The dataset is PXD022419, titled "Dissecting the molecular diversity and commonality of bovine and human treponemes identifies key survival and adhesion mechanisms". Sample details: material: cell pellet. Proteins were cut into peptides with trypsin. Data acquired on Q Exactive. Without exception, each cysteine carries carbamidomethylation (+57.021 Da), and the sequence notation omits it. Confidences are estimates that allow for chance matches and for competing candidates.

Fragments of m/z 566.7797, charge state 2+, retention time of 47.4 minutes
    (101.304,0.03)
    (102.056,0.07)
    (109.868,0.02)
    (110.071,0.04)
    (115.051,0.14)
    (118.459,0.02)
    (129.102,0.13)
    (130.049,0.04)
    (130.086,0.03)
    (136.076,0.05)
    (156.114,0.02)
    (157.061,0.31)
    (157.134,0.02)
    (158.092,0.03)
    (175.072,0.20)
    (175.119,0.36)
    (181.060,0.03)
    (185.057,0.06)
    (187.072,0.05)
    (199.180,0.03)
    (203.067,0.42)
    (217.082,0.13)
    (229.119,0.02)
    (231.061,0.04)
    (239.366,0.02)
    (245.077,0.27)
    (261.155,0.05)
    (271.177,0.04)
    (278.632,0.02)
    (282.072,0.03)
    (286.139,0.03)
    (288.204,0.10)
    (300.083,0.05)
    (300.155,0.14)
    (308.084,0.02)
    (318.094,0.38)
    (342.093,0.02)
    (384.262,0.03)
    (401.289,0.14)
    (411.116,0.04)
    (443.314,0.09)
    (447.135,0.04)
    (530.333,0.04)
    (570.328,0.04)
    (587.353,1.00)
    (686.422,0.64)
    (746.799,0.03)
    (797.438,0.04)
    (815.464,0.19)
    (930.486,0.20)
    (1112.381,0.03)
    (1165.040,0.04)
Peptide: SDDEVGELLR [confident, 99%]
Cleavages seen: 8 of 9; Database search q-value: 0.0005; Observed mass: 1131.545 Da; Residues the ladder does not order: S1-D2
Matched peaks:
175.119 y1+
288.204 y2+
401.289 y3+
530.333 y4+
587.353 y5+
686.422 y6+
815.464 y7+
930.486 y8+
203.067 b2+
318.094 b3+
447.135 b4+
158.092 y1-NH3+
271.177 y2-NH3+
384.262 y3-NH3+
570.328 y5-NH3+
185.057 b2-H2O+
300.083 b3-H2O+
175.072 a2+
187.072 internal GE
217.082 internal DE-CO
229.119 internal EV
231.061 internal DD
245.077 internal DE
286.139 internal EVG
300.155 internal GEL
102.056 Imm-E